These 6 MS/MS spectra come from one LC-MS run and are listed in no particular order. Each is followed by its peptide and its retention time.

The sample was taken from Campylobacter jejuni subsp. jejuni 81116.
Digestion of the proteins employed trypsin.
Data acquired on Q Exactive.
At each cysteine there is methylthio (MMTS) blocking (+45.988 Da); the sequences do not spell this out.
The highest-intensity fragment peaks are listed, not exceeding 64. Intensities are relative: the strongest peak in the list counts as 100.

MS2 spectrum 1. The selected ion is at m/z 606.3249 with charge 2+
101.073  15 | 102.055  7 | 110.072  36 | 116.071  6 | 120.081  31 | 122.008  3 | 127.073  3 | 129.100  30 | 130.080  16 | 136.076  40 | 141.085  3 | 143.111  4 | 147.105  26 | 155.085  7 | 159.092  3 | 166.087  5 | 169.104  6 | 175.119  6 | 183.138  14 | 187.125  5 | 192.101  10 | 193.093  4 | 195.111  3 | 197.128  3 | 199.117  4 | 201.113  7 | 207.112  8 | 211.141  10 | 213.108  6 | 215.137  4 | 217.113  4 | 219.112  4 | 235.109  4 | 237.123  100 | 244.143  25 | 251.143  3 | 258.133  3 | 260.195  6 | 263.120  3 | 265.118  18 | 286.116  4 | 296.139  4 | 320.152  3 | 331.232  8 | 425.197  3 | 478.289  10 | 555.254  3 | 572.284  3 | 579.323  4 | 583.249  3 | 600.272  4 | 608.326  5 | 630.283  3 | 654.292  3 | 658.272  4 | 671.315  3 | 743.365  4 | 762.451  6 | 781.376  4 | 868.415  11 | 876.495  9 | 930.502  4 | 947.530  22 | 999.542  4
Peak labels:
y2: 260.195
y3: 331.232
y7: 762.451
y8: 876.495
y9: 947.530
b2: 265.118
y9-NH3: 930.502
a2: 237.123
internal-NGN: 286.116
F immonium: 120.081
Y immonium: 136.076
Suggested sequence: TYANGNLFALK
Estimated confidence: 99%
Could also be: -
tR = 91.8 min

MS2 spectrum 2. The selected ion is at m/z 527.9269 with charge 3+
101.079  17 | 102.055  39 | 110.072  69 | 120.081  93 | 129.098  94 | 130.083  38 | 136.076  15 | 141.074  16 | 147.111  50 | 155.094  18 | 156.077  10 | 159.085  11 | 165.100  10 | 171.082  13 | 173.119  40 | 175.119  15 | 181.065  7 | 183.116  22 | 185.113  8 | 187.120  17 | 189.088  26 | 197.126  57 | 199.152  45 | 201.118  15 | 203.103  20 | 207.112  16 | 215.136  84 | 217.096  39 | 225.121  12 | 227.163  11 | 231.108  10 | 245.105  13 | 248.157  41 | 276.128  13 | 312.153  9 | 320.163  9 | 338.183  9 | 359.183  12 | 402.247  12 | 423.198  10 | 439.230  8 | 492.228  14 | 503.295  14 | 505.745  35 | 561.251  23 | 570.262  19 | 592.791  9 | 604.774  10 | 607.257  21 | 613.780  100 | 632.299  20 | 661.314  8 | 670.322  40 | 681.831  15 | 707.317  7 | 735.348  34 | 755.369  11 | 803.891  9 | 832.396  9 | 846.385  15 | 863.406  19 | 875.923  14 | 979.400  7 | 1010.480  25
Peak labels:
y1: 147.111
y2: 248.157
y4: 492.228
y5: 607.257
y6: 735.348
y7: 863.406
y8: 1010.480
y8++: 505.745
y9++: 570.262
y10++: 613.780
y11++: 670.322
y7-NH3: 846.385
y7-H2O++: 423.198
y9-H2O++: 561.251
y10-H2O++: 604.774
y11-H2O++: 661.314
b2-H2O: 225.121
a1: 102.055
a2: 215.136
F immonium: 120.081
Suggested sequence: ELLSEFQKDDETK
Estimated confidence: 99%
Could also be: -
tR = 67.6 min

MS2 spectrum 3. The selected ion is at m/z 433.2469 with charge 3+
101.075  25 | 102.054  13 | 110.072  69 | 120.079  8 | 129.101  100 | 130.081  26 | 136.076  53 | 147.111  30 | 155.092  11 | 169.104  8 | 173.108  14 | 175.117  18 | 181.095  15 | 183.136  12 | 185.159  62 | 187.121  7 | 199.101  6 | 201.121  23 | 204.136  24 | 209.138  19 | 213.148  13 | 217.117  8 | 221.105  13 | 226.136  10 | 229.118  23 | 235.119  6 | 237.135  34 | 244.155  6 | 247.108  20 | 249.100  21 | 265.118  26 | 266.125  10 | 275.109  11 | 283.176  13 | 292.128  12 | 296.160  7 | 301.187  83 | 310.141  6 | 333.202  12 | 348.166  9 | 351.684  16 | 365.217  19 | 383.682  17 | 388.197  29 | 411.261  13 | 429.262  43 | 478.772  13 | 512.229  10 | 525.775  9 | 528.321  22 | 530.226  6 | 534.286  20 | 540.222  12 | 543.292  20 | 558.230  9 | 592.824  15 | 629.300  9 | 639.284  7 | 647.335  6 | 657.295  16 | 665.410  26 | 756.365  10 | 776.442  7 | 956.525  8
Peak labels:
y1: 147.111
y2: 204.136
y3: 301.187
y6: 665.410
y6++: 333.202
y8: 956.525
y8++: 478.772
y9++: 543.292
y10++: 592.824
y1-H2O: 129.101
y3-H2O: 283.176
y7-NH3: 776.442
y9-H2O++: 534.286
internal-EYQH: 558.230
E immonium: 102.054
H immonium: 110.072
Y immonium: 136.076
Suggested sequence: IVEYQHVKPGK
Estimated confidence: 99%
Could also be: -
tR = 25.1 min

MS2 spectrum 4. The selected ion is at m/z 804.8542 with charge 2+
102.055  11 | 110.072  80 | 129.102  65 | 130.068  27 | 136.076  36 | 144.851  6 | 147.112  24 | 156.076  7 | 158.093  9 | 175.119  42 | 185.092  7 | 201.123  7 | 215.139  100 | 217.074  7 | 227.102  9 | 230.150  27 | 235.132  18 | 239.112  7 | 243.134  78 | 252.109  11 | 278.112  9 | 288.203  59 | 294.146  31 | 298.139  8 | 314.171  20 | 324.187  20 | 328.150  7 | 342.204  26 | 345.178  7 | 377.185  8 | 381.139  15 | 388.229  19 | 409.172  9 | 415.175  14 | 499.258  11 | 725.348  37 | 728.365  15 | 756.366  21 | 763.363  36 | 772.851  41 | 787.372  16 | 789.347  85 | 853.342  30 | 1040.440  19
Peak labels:
y1: 147.112
y2: 294.146
y3: 409.172
y7: 853.342
b2: 243.134
b3: 342.204
b6: 756.366
y1-H2O: 129.102
y2-CH4SO: 230.150
y3-CH4SO: 345.178
y7-CH4SO: 789.347
y9-CH4SO: 1040.440
b3-H2O: 324.187
a1: 102.055
a2: 215.139
parent-CH4SO++: 772.851
internal-PE: 227.102
internal-NH: 252.109
internal-YN: 278.112
internal-PEA: 298.139
internal-YNH: 415.175
H immonium: 110.072
Y immonium: 136.076
Suggested sequence: EIVYNHPEAM[Oxidation]DM[Oxidation]K
Estimated confidence: 99%
Could also be: -
tR = 31.2 min

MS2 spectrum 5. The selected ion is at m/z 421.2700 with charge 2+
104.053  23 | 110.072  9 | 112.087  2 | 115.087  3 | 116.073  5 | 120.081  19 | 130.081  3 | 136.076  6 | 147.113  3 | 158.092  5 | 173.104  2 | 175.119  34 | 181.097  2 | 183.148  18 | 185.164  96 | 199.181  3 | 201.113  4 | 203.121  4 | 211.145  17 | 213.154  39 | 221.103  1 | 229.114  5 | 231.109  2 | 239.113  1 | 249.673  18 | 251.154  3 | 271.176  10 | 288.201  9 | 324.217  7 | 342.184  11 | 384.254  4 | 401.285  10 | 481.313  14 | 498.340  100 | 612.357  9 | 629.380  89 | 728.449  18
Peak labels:
y1: 175.119
y2: 288.201
y3: 401.285
y4: 498.340
y4++: 249.673
y5: 629.380
y6: 728.449
y1-NH3: 158.092
y2-NH3: 271.176
y4-NH3: 481.313
y5-NH3: 612.357
a2: 185.164
internal-PL-CO: 183.148
internal-PL: 211.145
internal-MPL: 342.184
M immonium: 104.053
R-NH3 immonium: 112.087
Suggested sequence: LVMPLLR
Estimated confidence: 99%
Could also be: -
tR = 98.7 min

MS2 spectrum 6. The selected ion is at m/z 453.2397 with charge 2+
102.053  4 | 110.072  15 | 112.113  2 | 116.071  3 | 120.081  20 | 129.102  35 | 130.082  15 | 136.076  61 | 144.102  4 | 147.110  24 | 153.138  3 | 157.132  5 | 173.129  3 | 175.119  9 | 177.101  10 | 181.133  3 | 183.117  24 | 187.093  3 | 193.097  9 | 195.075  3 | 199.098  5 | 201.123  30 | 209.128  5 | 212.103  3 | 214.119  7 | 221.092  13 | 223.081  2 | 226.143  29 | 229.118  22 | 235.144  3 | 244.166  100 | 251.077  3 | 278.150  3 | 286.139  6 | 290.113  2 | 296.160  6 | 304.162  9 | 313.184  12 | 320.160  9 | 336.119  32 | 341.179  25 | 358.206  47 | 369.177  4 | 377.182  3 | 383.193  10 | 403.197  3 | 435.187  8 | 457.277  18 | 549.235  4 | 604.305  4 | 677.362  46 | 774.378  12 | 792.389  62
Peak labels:
y1: 147.110
y2: 244.166
y3: 358.206
y4: 457.277
y6: 677.362
y7: 792.389
b2: 229.118
b3: 286.139
y1-H2O: 129.102
y3-NH3: 341.179
y7-H2O: 774.378
a2: 201.123
internal-GY-CO: 193.097
internal-NP: 212.103
internal-VN: 214.119
internal-GY: 221.092
internal-GYV: 320.160
internal-DGY: 336.119
internal-YVN: 377.182
internal-DGYV: 435.187
Y immonium: 136.076
Suggested sequence: IDGYVNPK
Estimated confidence: 99%
Could also be: -
tR = 33.5 min